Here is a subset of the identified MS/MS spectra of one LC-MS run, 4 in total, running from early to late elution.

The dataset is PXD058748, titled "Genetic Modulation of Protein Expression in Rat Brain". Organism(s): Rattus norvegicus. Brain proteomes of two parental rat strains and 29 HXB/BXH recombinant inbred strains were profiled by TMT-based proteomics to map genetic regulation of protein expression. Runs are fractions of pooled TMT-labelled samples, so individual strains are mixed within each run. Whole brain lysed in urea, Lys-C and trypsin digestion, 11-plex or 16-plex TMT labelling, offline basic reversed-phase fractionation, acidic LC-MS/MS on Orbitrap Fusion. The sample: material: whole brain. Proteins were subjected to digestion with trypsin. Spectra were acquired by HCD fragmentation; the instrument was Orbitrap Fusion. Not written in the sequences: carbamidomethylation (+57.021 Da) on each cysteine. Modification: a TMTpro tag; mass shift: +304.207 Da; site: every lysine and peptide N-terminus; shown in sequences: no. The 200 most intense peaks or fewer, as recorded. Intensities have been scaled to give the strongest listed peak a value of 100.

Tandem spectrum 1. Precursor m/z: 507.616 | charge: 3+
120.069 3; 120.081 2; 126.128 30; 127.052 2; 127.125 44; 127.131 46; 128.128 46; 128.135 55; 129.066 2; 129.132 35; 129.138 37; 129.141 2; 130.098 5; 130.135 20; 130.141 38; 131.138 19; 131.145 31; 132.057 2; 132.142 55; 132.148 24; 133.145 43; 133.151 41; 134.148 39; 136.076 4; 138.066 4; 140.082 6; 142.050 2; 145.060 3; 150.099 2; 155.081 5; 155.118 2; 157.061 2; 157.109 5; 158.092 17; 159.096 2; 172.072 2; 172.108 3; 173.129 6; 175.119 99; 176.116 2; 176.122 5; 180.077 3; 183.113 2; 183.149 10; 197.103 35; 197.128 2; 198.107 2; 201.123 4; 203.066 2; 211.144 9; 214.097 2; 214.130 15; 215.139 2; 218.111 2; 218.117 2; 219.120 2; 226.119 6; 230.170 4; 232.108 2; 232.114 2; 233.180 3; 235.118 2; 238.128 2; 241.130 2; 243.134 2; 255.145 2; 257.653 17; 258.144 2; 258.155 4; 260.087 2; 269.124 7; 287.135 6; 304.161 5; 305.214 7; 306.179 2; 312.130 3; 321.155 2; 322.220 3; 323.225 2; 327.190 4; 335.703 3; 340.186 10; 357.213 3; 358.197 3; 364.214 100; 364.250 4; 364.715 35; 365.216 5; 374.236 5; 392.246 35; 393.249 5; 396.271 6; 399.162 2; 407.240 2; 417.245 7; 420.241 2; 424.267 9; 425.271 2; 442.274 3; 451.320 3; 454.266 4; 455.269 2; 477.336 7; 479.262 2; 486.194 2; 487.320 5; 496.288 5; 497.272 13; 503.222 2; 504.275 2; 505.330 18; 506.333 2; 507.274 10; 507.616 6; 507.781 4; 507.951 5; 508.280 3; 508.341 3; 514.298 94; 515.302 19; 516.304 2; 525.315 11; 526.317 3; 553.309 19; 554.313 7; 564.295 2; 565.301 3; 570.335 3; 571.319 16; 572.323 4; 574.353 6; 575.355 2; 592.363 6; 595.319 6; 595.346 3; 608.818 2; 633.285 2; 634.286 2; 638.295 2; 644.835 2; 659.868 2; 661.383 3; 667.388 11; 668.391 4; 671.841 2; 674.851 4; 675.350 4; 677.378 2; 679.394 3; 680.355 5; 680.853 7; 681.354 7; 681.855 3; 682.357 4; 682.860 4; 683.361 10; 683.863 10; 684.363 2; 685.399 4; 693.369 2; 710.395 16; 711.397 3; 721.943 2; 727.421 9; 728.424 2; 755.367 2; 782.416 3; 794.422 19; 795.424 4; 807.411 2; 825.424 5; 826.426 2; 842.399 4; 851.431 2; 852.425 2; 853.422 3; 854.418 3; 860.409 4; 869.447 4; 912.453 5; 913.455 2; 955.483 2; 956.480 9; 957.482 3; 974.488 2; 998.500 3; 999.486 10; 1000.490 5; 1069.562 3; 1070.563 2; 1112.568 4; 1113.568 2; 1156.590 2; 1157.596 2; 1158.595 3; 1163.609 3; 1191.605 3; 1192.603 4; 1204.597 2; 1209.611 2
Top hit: SISSDGRPLER 0.99
Mods: only the fixed ones
Formula: C57[13C]7H110N18[15N]2O22
Bond coverage: 10 of 10
Assignments:
- 175.119: y1
- 304.161: y2
- 417.245: y3
- 514.298: y4
- 257.653: y4²⁺
- 335.703: y5²⁺
- 727.421: y6
- 364.214: y6²⁺
- 565.301: y10²⁺
- 392.246: b1
- 505.330: b2
- 592.363: b3
- 679.394: b4
- 794.422: b5
- 504.275: b7²⁺
- 157.109: y1-H2O
- 158.092: y1-NH3
- 287.135: y2-NH3
- 496.288: y4-H2O
- 497.272: y4-NH3
- 327.190: y5-NH3²⁺
- 710.395: y6-NH3
- 825.424: y7-NH3
- 912.453: y8-NH3
- 998.500: y9-H2O
- 999.486: y9-NH3
- 1112.568: y10-NH3
- 487.320: b2-H2O
- 574.353: b3-H2O
- 661.383: b4-H2O
- 364.250: a1
- 477.336: a2
- 507.616: precursor³⁺
- 173.129: internal-IS-CO
- 183.113: internal-IS-H2O
- 183.149: internal-PL-CO
- 201.123: internal-IS
- 203.066: internal-SD
- 211.144: internal-PL
- 214.130: internal-GR
- 215.139: internal-LE-CO
- 243.134: internal-LE
- 260.087: internal-SDG
- 340.186: internal-PLE
- 424.267: internal-GRPL
- 305.214: cleaved tag
- 126.128: reporter
- 127.125: reporter
- 127.131: reporter
- 128.128: reporter
- 128.135: reporter
- 129.132: reporter
- 129.138: reporter
- 129.141: reporter
- 130.135: reporter
- 130.141: reporter
- 131.138: reporter
- 131.145: reporter
- 132.142: reporter
- 132.148: reporter
- 133.145: reporter
- 133.151: reporter
- 134.148: reporter
- 159.096: y1-NH3 iso1
- 176.122: y1 iso1
- 258.155: y4²⁺ iso1
- 364.715: y6²⁺ iso1
- 365.216: y6²⁺ iso2
- 393.249: b1 iso1
- 425.271: internal-GRPL iso1
- 506.333: b2 iso1
- 507.951: precursor³⁺ iso1
- 515.302: y4 iso1
- 516.304: y4 iso2
- 575.355: b3-H2O iso1
- 711.397: y6-NH3 iso1
- 728.424: y6 iso1
- 795.424: b5 iso1
- 826.426: y7-NH3 iso1
- 913.455: y8-NH3 iso1
- 1000.490: y9-NH3 iso1
- 1113.568: y10-NH3 iso1

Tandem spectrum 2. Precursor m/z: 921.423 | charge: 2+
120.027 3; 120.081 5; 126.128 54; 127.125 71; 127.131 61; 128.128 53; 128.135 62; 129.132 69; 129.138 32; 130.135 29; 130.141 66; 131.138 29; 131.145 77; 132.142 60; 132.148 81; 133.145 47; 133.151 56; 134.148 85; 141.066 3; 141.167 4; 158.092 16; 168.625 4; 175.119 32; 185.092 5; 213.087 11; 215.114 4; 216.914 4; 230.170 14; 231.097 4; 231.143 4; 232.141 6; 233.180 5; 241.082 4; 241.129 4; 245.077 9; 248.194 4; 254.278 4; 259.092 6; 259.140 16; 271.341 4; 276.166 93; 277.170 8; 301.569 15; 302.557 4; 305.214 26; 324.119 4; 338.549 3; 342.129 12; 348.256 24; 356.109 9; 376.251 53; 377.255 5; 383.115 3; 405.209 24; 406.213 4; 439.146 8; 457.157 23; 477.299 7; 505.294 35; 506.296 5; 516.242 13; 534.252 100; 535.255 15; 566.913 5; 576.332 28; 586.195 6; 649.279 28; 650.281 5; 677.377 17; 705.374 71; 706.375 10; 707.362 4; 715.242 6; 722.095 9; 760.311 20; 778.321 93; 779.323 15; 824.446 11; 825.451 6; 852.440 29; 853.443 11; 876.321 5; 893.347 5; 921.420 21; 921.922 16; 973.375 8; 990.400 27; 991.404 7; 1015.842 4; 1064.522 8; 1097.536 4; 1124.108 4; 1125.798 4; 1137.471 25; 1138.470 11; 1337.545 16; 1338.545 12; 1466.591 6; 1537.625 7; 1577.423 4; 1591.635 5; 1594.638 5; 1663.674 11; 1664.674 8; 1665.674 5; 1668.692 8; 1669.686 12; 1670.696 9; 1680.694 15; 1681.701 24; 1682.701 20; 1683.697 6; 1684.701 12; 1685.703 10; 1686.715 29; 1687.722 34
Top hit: AEAEFPDEDEETR 0.99
Mods: only the fixed ones
Formula: C71[13C]7H117N17[15N]2O32
Bond coverage: 12 of 12
Species: Rattus norvegicus
Assignments:
- 175.119: y1
- 276.166: y2
- 405.209: y3
- 534.252: y4
- 649.279: y5
- 778.321: y6
- 893.347: y7
- 990.400: y8
- 1137.471: y9
- 1337.545: y11
- 1466.591: y12
- 376.251: b1
- 505.294: b2
- 576.332: b3
- 705.374: b4
- 852.440: b5
- 1064.522: b7
- 158.092: y1-NH3
- 259.140: y2-NH3
- 516.242: y4-H2O
- 760.311: y6-H2O
- 876.321: y7-NH3
- 973.375: y8-NH3
- 348.256: a1
- 477.299: a2
- 677.377: a4
- 824.446: a5
- 921.420: precursor²⁺
- 185.092: internal-PD-CO
- 213.087: internal-PD
- 231.097: internal-ET
- 241.082: internal-EE-H2O
- 245.077: internal-DE
- 259.092: internal-EE
- 324.119: internal-PDE-H2O
- 342.129: internal-PDE
- 457.157: internal-PDED
- 586.195: internal-PDEDE
- 715.242: internal-PDEDEE
- 120.081: imm F
- 305.214: cleaved tag
- 126.128: reporter
- 127.125: reporter
- 127.131: reporter
- 128.128: reporter
- 128.135: reporter
- 129.132: reporter
- 129.138: reporter
- 130.135: reporter
- 130.141: reporter
- 131.138: reporter
- 131.145: reporter
- 132.142: reporter
- 132.148: reporter
- 133.145: reporter
- 133.151: reporter
- 134.148: reporter
- 277.170: y2 iso1
- 377.255: b1 iso1
- 406.213: y3 iso1
- 506.296: b2 iso1
- 535.255: y4 iso1
- 650.281: y5 iso1
- 706.375: b4 iso1
- 779.323: y6 iso1
- 825.451: a5 iso1
- 853.443: b5 iso1
- 921.922: precursor²⁺ iso1
- 991.404: y8 iso1
- 1138.470: y9 iso1
- 1338.545: y11 iso1

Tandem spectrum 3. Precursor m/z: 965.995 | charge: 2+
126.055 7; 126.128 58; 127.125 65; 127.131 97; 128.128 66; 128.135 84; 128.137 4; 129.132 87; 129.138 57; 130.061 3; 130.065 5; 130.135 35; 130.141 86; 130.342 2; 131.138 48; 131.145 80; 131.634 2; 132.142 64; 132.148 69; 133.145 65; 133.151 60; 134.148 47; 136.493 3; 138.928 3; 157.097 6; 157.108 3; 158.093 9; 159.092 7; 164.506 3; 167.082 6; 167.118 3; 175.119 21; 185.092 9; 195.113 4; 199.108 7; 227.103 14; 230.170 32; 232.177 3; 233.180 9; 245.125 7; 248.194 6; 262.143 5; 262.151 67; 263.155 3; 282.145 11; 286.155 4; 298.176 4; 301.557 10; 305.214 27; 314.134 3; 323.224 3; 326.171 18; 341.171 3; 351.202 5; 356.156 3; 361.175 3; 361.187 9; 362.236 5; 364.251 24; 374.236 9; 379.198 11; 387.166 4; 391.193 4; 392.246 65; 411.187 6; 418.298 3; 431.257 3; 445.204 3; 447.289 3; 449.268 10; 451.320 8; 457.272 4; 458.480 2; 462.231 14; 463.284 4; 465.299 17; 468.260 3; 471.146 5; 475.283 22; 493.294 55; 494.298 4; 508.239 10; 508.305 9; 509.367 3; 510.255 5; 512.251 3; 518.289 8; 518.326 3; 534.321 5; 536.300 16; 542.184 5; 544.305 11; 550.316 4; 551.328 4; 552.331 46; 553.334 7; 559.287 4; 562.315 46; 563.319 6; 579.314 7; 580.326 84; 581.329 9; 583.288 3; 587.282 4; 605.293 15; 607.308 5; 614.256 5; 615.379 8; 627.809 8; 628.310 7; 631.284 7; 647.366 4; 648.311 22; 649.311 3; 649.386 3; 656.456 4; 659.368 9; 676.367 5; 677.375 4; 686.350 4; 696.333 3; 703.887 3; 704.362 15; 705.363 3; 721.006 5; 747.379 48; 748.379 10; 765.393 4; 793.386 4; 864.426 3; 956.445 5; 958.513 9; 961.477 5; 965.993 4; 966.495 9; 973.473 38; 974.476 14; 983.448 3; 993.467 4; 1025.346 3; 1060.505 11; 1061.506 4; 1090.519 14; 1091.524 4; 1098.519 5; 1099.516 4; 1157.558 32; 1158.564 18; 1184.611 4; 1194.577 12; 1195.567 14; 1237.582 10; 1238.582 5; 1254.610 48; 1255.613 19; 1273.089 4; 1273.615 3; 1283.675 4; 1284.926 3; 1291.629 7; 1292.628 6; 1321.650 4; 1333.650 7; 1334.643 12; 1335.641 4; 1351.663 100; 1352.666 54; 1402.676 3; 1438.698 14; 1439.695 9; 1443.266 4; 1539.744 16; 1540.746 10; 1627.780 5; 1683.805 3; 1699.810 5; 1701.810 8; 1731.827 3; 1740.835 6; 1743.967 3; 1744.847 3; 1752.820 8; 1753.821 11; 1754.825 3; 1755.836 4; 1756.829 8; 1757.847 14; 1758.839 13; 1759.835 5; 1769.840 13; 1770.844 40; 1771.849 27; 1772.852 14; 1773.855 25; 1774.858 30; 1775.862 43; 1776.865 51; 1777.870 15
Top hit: STSPPPSPEVWAESR 0.99
Mods: only the fixed ones
Formula: C79[13C]7H132N20[15N]2O28
Bond coverage: 13 of 14
Assignments:
- 175.119: y1
- 262.151: y2
- 391.193: y3
- 462.231: y4
- 648.311: y5
- 747.379: y6
- 973.473: y8
- 1060.505: y9
- 1157.558: y10
- 1254.610: y11
- 627.809: y11²⁺
- 1351.663: y12
- 1438.698: y13
- 1539.744: y14
- 392.246: b1
- 493.294: b2
- 580.326: b3
- 958.513: b7
- 1184.611: b9
- 1283.675: b10
- 157.108: y1-H2O
- 158.093: y1-NH3
- 245.125: y2-NH3
- 445.204: y4-NH3
- 631.284: y5-NH3
- 956.445: y8-NH3
- 1237.582: y11-NH3
- 1333.650: y12-H2O
- 1334.643: y12-NH3
- 475.283: b2-H2O
- 562.315: b3-H2O
- 659.368: b4-H2O
- 364.251: a1
- 465.299: a2
- 552.331: a3
- 965.993: precursor²⁺
- 157.097: internal-SP-CO
- 167.082: internal-SP-H2O
- 167.118: internal-PP-CO
- 185.092: internal-SP
- 195.113: internal-PP
- 199.108: internal-PE-CO
- 227.103: internal-PE
- 282.145: internal-SPP
- 286.155: internal-VW
- 314.134: internal-SPE
- 326.171: internal-PEV
- 379.198: internal-SPPP
- 387.166: internal-WAE
- 411.187: internal-PSPE
- 508.239: internal-PPSPE
- 510.255: internal-PSPEV
- 512.251: internal-PEVW
- 583.288: internal-PEVWA
- 605.293: internal-PPPSPE
- 607.308: internal-PPSPEV
- 696.333: internal-PSPEVW
- 159.092: imm W
- 305.214: cleaved tag
- 126.128: reporter
- 127.125: reporter
- 127.131: reporter
- 128.128: reporter
- 128.135: reporter
- 128.137: reporter
- 129.132: reporter
- 129.138: reporter
- 130.135: reporter
- 130.141: reporter
- 131.138: reporter
- 131.145: reporter
- 132.142: reporter
- 132.148: reporter
- 133.145: reporter
- 133.151: reporter
- 134.148: reporter
- 263.155: y2 iso1
- 494.298: b2 iso1
- 553.334: a3 iso1
- 563.319: b3-H2O iso1
- 581.329: b3 iso1
- 628.310: y11²⁺ iso1
- 649.311: y5 iso1
- 748.379: y6 iso1
- 966.495: precursor²⁺ iso1
- 974.476: y8 iso1
- 1061.506: y9 iso1
- 1158.564: y10 iso1
- 1238.582: y11-NH3 iso1
- 1255.613: y11 iso1
- 1335.641: y12-NH3 iso1
- 1352.666: y12 iso1
- 1439.695: y13 iso1
- 1540.746: y14 iso1

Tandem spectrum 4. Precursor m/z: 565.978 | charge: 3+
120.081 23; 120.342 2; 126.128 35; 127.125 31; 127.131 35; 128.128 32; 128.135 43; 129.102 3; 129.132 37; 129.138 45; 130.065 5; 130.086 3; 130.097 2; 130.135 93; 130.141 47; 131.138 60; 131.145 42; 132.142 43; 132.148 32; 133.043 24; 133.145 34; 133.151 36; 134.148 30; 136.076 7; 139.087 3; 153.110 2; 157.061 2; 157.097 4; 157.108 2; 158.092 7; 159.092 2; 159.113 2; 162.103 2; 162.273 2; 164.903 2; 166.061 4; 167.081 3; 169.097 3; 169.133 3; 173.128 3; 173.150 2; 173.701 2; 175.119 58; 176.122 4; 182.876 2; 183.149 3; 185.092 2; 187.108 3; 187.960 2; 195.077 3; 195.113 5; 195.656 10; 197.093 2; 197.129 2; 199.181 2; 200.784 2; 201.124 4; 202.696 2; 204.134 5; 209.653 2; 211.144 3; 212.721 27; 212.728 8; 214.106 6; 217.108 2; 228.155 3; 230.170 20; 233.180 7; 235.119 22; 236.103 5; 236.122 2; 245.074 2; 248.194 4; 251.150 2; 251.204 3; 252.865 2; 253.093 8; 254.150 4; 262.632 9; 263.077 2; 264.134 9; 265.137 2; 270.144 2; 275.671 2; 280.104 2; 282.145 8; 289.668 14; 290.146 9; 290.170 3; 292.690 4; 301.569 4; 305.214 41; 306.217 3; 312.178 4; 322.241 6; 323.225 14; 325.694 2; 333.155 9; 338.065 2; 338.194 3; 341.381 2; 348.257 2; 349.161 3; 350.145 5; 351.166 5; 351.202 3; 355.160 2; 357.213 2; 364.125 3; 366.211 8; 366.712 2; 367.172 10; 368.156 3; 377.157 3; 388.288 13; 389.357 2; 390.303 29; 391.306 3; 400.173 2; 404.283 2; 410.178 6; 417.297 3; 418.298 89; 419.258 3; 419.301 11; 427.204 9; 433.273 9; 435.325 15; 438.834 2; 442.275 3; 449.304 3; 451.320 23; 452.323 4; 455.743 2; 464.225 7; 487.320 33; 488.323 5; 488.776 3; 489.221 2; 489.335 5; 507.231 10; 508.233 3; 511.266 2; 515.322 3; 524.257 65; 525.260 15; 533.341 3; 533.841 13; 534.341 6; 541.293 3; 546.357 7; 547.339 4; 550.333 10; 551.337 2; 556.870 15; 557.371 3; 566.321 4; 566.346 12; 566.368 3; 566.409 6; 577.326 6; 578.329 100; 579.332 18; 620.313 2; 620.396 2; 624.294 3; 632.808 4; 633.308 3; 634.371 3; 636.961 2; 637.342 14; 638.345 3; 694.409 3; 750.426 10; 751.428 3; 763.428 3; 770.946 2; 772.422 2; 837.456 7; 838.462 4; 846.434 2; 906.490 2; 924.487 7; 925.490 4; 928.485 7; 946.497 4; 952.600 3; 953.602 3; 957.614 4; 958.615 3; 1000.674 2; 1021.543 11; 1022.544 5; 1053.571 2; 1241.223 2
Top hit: ICPPSSLLPHDR 0.99
Mods: only the fixed ones
Formula: C68[13C]7H123N19[15N]2O21S
Bond coverage: 11 of 11
Species: Rattus norvegicus
Assignments:
- 175.119: y1
- 290.146: y2
- 427.204: y3
- 214.106: y3²⁺
- 524.257: y4
- 262.632: y4²⁺
- 637.342: y5
- 750.426: y6
- 837.456: y7
- 924.487: y8
- 1021.543: y9
- 418.298: b1
- 578.329: b2
- 946.497: b6
- 157.108: y1-H2O
- 158.092: y1-NH3
- 410.178: y3-NH3
- 507.231: y4-NH3
- 620.313: y5-NH3
- 928.485: b6-H2O
- 390.303: a1
- 550.333: a2
- 157.097: internal-PS-CO
- 167.081: internal-PS-H2O
- 173.128: internal-SL-CO
- 183.149: internal-LP-CO
- 185.092: internal-PS
- 195.113: internal-PP
- 201.124: internal-SL
- 211.144: internal-LP
- 235.119: internal-PH
- 253.093: internal-HD
- 264.134: internal-PPS-H2O
- 282.145: internal-PPS
- 350.145: internal-PHD
- 133.043: imm C(cam)
- 305.214: cleaved tag
- 126.128: reporter
- 127.125: reporter
- 127.131: reporter
- 128.128: reporter
- 128.135: reporter
- 129.132: reporter
- 129.138: reporter
- 130.135: reporter
- 130.141: reporter
- 131.138: reporter
- 131.145: reporter
- 132.142: reporter
- 132.148: reporter
- 133.145: reporter
- 133.151: reporter
- 134.148: reporter
- 176.122: y1 iso1
- 236.122: internal-PH iso1
- 265.137: internal-PPS-H2O iso1
- 306.217: cleaved tag iso1
- 391.306: a1 iso1
- 419.301: b1 iso1
- 508.233: y4-NH3 iso1
- 525.260: y4 iso1
- 551.337: a2 iso1
- 579.332: b2 iso1
- 638.345: y5 iso1
- 751.428: y6 iso1
- 838.462: y7 iso1
- 925.490: y8 iso1
- 1022.544: y9 iso1